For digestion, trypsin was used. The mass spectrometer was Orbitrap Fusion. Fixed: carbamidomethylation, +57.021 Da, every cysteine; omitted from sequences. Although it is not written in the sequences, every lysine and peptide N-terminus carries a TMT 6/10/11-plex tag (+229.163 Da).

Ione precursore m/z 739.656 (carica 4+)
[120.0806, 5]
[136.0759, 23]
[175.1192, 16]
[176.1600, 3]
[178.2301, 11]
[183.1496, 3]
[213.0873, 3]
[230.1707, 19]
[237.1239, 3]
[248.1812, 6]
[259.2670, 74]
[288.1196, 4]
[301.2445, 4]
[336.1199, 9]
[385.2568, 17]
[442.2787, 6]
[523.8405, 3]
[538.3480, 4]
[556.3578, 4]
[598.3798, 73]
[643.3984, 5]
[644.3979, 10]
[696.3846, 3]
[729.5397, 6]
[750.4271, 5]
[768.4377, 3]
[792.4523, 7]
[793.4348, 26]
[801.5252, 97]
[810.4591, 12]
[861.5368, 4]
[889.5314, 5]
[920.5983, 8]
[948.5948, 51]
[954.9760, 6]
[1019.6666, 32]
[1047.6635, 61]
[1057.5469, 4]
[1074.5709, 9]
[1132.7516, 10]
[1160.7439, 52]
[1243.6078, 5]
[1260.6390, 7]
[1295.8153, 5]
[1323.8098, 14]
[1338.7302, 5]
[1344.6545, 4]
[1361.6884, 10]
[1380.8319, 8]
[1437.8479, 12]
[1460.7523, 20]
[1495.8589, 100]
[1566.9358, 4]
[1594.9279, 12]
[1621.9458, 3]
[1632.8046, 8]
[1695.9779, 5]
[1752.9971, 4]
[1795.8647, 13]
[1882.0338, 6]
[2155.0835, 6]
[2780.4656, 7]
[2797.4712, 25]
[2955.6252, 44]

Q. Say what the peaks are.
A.
y1 175.1192
y3 385.2568
y5 598.3798
y7 810.4591
y9 1074.5709
y11 1260.6390
y12 1361.6884
y13 1460.7523
y15 1632.8046
y16 1795.8647
y17^2+ 954.9760
y19 2155.0835
b3 801.5252
b4 948.5948
b5 1047.6635
b6 1160.7439
b7 1323.8098
b8 1380.8319
b9 1495.8589
b10 1594.9279
b11 1695.9779
b12 1752.9971
b13 1882.0338
y6-NH3 696.3846
y7-H2O 792.4523
y7-NH3 793.4348
y9-NH3 1057.5469
y11-NH3 1243.6078
y12-NH3 1344.6545
a1 301.2445
a4 920.5983
a5 1019.6666
a6 1132.7516
a7 1295.8153
a10 1566.9358
PD internal 213.0873
TGE internal 288.1196
YGD internal 336.1199
imm. F 120.0806
imm. Y 136.0759
intact tag 230.1707

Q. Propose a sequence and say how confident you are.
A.
- VKDFVLYGDVTGETYPDGRPIR [secure]

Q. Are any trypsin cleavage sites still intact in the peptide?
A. 1, on the C-terminal side of K2.

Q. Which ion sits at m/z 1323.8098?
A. The peak at m/z 1323.8098 is the ion b7, which here means the first 7 residues (VKDFVLY), charge 1+.

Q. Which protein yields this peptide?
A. Bis(5'-nucleosyl)-tetraphosphatase PrpE [asymmetrical] (prpE, O31614), residues 154 to 175.